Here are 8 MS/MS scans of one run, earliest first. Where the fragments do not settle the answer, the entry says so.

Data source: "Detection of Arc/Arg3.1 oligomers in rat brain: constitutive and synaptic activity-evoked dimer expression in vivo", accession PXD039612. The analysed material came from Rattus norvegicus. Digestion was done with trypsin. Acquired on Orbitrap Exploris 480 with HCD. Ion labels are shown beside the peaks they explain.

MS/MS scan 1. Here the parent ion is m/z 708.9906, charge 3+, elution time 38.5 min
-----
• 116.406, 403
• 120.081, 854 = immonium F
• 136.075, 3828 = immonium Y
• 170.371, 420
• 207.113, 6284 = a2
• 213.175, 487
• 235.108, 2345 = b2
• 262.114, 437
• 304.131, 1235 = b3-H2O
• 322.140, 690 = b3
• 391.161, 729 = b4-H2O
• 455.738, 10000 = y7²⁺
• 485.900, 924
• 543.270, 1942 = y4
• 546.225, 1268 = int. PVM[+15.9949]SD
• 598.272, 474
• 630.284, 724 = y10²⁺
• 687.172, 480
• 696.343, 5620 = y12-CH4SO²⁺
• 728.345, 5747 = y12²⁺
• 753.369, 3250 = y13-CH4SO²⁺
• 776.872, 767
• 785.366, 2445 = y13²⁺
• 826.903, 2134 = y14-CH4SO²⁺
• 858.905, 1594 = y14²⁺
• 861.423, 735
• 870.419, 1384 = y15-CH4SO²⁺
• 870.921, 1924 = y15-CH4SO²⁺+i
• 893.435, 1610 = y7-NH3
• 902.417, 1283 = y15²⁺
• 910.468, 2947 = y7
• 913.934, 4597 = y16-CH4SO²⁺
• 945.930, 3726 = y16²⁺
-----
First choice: AYSSFNPVM[+15.9949]SDPNRPPC[+57.0215]R[+14.0157]
Confidence: 30%
Not ruled out: AYSSFNPVM[+15.9949]SDPNR[+14.0157]PPC[+57.0215]R, probability 10%

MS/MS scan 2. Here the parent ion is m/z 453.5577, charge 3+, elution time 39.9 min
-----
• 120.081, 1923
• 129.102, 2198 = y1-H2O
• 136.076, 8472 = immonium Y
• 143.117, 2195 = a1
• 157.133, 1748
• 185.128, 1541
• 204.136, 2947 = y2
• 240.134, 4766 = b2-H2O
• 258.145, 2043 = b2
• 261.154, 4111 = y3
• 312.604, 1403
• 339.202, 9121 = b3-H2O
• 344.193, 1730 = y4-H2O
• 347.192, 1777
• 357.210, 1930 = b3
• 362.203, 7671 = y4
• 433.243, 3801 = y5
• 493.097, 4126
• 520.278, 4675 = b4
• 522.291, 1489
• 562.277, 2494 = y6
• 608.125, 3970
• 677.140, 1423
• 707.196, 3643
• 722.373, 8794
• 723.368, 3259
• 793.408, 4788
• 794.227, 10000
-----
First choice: [+57.0215]-ISVYYNEATGGK
Confidence: 75%

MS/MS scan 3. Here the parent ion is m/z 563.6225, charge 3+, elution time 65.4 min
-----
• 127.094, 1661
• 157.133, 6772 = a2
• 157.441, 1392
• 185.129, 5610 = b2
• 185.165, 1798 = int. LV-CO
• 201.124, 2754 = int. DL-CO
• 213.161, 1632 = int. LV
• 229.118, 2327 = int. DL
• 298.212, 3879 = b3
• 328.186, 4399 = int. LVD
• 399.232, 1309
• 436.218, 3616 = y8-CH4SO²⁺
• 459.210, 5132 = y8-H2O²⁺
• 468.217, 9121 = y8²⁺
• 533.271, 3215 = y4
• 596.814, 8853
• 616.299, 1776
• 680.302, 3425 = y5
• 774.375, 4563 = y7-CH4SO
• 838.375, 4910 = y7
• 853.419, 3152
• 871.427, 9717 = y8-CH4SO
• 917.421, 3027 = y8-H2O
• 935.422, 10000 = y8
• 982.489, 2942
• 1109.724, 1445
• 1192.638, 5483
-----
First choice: AILVDLEPGTM[+15.9949]D[+57.0215]SVR
Confidence: 35%

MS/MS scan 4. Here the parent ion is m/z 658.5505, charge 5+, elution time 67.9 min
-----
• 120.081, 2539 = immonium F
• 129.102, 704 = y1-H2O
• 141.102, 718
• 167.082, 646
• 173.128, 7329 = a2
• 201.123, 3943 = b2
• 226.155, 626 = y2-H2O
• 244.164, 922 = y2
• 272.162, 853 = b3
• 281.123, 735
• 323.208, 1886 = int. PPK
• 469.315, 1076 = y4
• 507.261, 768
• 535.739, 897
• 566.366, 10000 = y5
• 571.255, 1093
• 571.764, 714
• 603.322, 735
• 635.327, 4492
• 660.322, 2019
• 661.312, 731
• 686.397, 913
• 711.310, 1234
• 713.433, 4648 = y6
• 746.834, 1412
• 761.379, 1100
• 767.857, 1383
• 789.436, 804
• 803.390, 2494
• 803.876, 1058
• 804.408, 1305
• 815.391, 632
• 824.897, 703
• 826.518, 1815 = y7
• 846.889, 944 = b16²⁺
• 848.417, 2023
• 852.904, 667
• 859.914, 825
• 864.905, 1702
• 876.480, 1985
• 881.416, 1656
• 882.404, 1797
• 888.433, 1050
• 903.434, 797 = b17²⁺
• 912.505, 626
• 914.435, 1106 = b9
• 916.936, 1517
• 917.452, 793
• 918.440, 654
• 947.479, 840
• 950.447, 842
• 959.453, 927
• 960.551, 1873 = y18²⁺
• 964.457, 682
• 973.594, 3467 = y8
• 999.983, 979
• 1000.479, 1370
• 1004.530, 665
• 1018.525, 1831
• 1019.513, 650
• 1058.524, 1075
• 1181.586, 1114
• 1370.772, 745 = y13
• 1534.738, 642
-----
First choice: TVAPST[-18.0106]C[+57.0215]SKPTC[+57.0215]PPPELLGGPSVFIFPPKPK
Confidence: 10%
Not ruled out: TVAPSTC[+57.0215]SKPT[-18.0106]C[+57.0215]PPPELLGGPSVFIFPPKPK, probability 10%; TVAPSTC[+57.0215]S[-18.0106]KPTC[+57.0215]PPPELLGGPSVFIFPPKPK, probability 10%; TVAPS[-18.0106]TC[+57.0215]SKPTC[+57.0215]PPPELLGGPSVFIFPPKPK, probability 10%

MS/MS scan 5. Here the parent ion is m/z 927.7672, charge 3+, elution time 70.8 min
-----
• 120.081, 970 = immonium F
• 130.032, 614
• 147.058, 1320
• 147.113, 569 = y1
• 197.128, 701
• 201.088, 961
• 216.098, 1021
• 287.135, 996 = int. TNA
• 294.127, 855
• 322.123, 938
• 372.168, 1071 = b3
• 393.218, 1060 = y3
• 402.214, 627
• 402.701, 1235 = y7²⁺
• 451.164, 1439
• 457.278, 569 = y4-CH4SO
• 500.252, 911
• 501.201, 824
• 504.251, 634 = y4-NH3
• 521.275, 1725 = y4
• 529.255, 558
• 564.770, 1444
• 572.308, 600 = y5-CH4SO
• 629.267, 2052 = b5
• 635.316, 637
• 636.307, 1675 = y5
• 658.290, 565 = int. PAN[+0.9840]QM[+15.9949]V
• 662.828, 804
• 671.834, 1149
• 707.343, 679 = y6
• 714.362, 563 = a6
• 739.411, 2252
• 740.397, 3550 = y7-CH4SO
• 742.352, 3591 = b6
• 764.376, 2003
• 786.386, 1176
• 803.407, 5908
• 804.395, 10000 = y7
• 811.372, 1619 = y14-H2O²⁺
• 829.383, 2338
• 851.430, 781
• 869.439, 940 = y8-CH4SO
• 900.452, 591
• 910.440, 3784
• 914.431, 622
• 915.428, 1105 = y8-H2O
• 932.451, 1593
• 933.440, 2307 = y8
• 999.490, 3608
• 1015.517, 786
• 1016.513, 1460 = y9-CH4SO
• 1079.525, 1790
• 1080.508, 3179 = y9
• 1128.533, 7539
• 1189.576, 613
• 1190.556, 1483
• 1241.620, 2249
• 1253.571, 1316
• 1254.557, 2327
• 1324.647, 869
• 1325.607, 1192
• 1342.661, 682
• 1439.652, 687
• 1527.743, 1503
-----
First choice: AYHEQLTVAEITNAC[+57.0215]FEPAN[+0.9840]QM[+15.9949]VK
Confidence: 98%

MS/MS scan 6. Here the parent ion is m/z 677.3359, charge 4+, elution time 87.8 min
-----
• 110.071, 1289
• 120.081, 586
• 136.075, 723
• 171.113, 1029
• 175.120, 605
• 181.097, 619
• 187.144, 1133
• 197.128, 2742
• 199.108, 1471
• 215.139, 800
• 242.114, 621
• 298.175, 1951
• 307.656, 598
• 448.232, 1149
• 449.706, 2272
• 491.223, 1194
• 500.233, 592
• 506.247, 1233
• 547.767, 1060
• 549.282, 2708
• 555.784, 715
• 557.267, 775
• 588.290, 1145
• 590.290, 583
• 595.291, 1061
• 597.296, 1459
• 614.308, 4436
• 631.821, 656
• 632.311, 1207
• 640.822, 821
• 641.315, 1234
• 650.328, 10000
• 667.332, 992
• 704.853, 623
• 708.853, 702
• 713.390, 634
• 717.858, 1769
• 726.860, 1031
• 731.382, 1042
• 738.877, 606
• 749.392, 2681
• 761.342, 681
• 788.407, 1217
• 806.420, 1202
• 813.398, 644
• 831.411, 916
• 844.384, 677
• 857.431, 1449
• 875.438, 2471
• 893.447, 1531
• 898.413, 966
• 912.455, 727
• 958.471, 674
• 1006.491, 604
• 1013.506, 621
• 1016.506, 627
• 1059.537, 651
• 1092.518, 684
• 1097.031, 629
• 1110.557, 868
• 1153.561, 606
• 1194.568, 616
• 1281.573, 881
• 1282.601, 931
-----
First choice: none found

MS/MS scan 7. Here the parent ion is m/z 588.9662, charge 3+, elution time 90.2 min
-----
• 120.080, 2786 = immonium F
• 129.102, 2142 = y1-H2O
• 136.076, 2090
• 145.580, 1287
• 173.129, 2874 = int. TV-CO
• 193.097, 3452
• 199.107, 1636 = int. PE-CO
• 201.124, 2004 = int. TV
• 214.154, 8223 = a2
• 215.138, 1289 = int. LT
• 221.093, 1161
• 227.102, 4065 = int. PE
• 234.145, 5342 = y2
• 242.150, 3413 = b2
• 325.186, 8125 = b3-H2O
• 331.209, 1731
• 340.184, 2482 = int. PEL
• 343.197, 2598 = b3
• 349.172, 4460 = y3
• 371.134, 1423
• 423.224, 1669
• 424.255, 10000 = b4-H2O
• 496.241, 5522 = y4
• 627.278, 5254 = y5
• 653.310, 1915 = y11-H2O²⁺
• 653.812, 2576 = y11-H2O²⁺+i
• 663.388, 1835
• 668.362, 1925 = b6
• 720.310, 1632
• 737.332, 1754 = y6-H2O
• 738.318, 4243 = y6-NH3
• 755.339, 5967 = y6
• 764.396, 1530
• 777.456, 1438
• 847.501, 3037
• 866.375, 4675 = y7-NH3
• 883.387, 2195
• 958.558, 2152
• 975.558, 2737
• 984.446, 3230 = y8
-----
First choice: [+57.0215]-ALTVPELTQQMFDSK
Confidence: 75%

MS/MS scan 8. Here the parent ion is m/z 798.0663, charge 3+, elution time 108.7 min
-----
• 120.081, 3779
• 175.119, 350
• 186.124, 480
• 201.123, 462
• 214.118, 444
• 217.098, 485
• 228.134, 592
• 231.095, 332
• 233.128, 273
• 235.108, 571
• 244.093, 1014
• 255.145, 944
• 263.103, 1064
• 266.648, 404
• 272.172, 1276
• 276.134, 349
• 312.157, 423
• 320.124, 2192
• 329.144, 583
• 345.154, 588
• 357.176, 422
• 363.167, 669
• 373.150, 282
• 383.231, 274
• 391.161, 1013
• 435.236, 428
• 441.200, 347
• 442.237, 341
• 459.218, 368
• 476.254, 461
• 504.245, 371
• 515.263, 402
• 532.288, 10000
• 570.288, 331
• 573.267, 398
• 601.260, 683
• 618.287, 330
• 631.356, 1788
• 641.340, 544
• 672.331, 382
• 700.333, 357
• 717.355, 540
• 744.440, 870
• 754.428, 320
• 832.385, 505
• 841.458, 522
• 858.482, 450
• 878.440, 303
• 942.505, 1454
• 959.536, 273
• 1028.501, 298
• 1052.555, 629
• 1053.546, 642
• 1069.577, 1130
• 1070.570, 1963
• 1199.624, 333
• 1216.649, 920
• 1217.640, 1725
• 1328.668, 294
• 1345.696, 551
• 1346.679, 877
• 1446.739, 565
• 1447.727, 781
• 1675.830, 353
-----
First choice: no reliable match